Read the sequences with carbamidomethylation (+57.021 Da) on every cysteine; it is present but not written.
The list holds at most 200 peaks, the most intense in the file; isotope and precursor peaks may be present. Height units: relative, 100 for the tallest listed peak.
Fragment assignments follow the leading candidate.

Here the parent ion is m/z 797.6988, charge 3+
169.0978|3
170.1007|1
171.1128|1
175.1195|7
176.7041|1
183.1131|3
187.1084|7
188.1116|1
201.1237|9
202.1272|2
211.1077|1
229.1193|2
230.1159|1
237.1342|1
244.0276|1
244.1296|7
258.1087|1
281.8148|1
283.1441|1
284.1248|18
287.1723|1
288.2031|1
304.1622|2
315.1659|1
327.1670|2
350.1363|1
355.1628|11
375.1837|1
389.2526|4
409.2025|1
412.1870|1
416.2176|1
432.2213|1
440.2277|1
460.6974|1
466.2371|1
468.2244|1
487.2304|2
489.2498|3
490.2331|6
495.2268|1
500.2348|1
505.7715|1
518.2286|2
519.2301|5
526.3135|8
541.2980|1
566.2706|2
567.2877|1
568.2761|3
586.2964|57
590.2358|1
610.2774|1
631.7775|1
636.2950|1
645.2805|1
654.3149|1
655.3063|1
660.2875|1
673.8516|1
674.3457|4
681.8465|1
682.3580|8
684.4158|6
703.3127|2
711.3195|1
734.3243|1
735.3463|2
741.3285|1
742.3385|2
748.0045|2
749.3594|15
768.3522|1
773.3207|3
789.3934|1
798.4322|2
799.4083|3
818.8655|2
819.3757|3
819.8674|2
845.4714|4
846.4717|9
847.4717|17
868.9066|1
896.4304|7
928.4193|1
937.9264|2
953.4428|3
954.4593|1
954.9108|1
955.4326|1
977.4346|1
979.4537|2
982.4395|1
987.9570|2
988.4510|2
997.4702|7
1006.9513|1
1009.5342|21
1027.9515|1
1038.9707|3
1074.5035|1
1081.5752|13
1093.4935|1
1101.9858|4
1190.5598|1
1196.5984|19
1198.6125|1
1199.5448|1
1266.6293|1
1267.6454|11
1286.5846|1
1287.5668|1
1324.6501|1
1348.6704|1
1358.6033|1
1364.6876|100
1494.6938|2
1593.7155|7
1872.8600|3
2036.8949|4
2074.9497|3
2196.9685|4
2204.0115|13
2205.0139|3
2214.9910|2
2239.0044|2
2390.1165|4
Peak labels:
- y5, 586.2964
- y6, 749.3594
- b12, 1081.5752
- b2, 187.1084
- y1, 175.1195
- y8, 997.4702
- y7, 896.4304
- b3, 244.1296
- y8-H2O++, 490.2331
- b2-H2O, 169.0978
- y4, 489.2498
- y19++, 1038.9707
- y5-H2O, 568.2761
- y2, 304.1622
- y8-H2O, 979.4537
- y15++, 819.8674
- y17++, 937.9264
- b7, 654.3149
- y6++, 375.1837
- a4, 287.1723
- b11++, 505.7715
- b4, 315.1659
- b2-H2O isotope, 170.1007
- b2 isotope, 188.1116
- y20++, 1074.5035
- internal GAT, 230.1159
- internal TFY, 412.1870
- y3, 432.2213
- b5, 416.2176
- b12++, 541.2980
Interpretation: SVGATTHVGVTASSDTFYPGQER and an aluminium ion in place of three protons (+23.958 Da), position not fixed by the fragments
Conf.: 0.90
Species: Enterobacter cloacae; Precursor neutral mass: 2390.075 Da

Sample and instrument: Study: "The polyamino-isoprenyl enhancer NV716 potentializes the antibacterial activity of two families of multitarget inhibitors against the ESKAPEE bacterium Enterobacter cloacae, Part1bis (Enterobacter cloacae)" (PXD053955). Sample from Enterobacter cloacae. Recorded for this sample: strain: ATCC 23355; material: cell lysate; extract: streptavidin enrichment of click-labelled proteins. Digestion enzyme: trypsin. Note that the instrument was Q Exactive Plus. Peaks come from MaxQuant's processed lists, in which most multiply charged fragments are given as 1+.